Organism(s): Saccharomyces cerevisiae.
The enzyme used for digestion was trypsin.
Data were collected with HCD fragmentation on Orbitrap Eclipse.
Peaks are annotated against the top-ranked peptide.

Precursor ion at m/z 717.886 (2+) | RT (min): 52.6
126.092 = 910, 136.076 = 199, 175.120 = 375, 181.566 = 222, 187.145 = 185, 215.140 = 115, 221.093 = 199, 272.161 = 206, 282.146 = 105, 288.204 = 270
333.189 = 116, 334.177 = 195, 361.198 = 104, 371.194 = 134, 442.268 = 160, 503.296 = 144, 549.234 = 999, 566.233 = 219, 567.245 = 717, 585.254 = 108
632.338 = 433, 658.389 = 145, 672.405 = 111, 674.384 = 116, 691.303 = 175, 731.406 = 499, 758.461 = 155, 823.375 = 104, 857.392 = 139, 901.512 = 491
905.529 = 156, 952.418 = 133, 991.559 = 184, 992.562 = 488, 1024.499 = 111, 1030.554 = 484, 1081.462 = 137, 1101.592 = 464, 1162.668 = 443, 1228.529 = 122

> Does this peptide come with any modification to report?
Yes (acetylation on K6 and acetylation on K9).

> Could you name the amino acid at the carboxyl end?
R, arginine.

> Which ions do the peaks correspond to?
175.120 y1 +R, 333.189 y3 +AS, 503.296 y4 +K(ac), 632.338 y5 +E, 731.406 y6 +V, 901.512 y7 +K(ac), 1030.554 y8 +E, 1101.592 y9 +A, 221.093 b2 +YG, 334.177 b3 +L, 371.194 internal-AEK(ac), 126.092 immonium K(ac)-NH3, 136.076 immonium Y

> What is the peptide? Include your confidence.
#1 YGLAEK(ac)VEK(ac)ASR (90%)

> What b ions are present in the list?
b2 and b3.